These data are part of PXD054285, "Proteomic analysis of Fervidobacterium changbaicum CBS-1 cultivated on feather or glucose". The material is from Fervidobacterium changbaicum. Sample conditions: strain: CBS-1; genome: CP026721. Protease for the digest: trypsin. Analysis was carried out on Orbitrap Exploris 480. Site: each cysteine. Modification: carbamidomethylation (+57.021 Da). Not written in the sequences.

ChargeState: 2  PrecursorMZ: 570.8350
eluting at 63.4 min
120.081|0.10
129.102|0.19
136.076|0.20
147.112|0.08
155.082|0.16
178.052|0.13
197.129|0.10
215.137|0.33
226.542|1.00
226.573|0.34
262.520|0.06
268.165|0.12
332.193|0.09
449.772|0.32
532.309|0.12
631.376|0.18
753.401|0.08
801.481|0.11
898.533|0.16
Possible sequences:
1) ELPGIVSIANK | firm, 99%
Formula: C51H89N13O16; Calculated mass: 1139.6550 Da; Protein match: Phosphoglycerate kinase (pgk, A0ABX5QUW8); Taxon: Fervidobacterium changbaicum; Observed mass: 1139.655 Da; Order not fixed by the main ion series: E1-L2, G4-I5, S7-I8, A9-N10
Annotation: {"147.112": "y1+", "332.193": "y3+", "532.309": "y5+", "631.376": "y6+", "801.481": "y8+", "898.533": "y9+", "449.772": "y9++", "129.102": "y1-H2O+", "215.137": "a2+", "268.165": "internal LPG"}